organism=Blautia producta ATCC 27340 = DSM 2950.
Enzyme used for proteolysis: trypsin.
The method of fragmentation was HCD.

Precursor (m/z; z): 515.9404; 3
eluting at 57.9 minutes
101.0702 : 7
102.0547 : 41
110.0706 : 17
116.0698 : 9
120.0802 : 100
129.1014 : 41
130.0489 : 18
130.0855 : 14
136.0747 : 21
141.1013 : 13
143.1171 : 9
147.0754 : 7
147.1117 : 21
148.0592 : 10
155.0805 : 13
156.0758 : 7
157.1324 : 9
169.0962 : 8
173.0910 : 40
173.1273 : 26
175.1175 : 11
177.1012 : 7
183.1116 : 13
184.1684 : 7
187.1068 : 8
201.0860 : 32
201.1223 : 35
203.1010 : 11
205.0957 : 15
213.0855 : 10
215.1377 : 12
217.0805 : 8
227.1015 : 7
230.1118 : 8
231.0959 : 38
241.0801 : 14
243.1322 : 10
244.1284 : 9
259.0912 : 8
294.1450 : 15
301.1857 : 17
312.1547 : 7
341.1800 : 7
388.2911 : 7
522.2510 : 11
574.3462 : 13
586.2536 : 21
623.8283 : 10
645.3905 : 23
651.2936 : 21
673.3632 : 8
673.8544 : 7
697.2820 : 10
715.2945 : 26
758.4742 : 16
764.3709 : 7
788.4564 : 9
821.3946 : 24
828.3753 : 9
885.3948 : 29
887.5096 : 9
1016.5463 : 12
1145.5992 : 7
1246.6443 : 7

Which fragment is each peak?
147.11 = y1, 388.29 = y3, 574.35 = y5, 645.39 = y6, 758.47 = y7, 887.51 = y8, 1016.55 = y9, 1145.60 = y10, 1246.64 = y11, 623.83 = y11 2+, 673.36 = y12 2+, 201.09 = b2, 129.10 = y1-H2O, 130.09 = y1-NH3, 173.09 = a2, 102.05 = Imm-E

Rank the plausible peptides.
AEVTEEEIAGELKK
Certainty: high
Likely interfering peptide: FGIEYEM[Oxidation]K [z=2] - 205.10 = b2, 294.15 = y2, 586.25 = y4, 715.29 = y5, 828.38 = y6, 885.39 = y7